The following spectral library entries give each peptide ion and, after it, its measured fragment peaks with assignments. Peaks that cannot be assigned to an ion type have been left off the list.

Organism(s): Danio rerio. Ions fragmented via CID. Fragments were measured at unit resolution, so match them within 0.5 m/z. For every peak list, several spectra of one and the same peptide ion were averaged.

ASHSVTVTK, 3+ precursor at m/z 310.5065
224.60 24 y4 2+
241.60 10 b5 2+
248.00 23 y2
274.20 8 y5 2+
292.20 10 b6 2+
304.60 100 prec-H2O 3+
347.20 49 y3
383.20 12 b4
429.80 44 y8 2+
448.40 45 y4
449.40 10 y4 isotope
482.20 8 b5
Match confidence: 0.99

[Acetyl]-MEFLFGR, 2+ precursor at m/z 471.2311
232.00 38 y2
303.00 17 b2
379.20 100 y3
380.20 22 y3 isotope
384.80 41 y6 2+
422.20 4 a3
450.20 46 b3
451.20 14 b3 isotope
462.20 24 prec-H2O 2+
492.40 57 y4
493.20 7 y4 isotope
563.20 67 b4
639.40 27 y5
640.40 8 y5 isotope
710.40 39 b5
711.40 12 b5 isotope
767.40 6 b6
768.40 25 y6
769.40 7 y6 isotope
Match confidence: 0.99

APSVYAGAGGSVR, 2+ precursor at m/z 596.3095
337.20 14 b4-H2O
355.20 15 b4
361.20 10 y3
418.20 18 y4
475.40 53 y5
476.40 17 y5 isotope
490.40 11 a5
500.40 21 b5-H2O
518.20 12 b5
546.40 28 y6
560.80 18 y12 2+
571.40 25 b6-H2O
587.40 43 prec-H2O 2+
589.40 29 b6
590.40 14 b6 isotope
603.40 78 y7
604.40 28 y7 isotope
628.40 10 b7-H2O
646.40 9 b7
674.40 91 y8
675.40 34 y8 isotope
699.40 14 b8-H2O
717.40 16 b8
837.40 100 y9
838.40 42 y9 isotope
936.40 11 y10
1023.60 20 y11
1024.60 13 y11 isotope
Match confidence: 0.99

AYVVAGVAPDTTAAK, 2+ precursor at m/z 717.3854
334.20 5 b3
405.20 8 a4
433.20 6 b4
491.40 4 y5
504.20 15 b5
505.20 7 b5 isotope
550.80 3 y12 2+
561.40 13 b6
632.40 14 a7
642.40 5 b7-H2O
660.40 65 b7
661.40 25 b7 isotope
686.40 7 y7-NH3
703.40 100 y7
704.40 33 y7 isotope
708.40 8 prec-H2O 2+
713.40 5 b8-H2O
714.40 10 b8-NH3
731.40 52 b8
732.40 23 b8 isotope
774.40 90 y8
775.40 38 y8 isotope
873.60 11 y9
874.40 6 y9 isotope
930.40 36 y10
931.40 19 y10 isotope
1001.60 10 y11
1002.60 6 y11 isotope
1100.60 5 y12
1145.60 4 b12
1287.60 4 b14
1288.60 4 b14 isotope
Match confidence: 0.99

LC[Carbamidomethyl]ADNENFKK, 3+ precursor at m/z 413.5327
274.00 26 b2
345.20 8 b3
390.20 100 y6 2+
422.40 7 y3
447.80 19 y7 2+
460.20 14 b4
536.40 9 y4
563.20 100 y9 2+
574.20 7 b5
779.40 8 y6
Match confidence: 0.99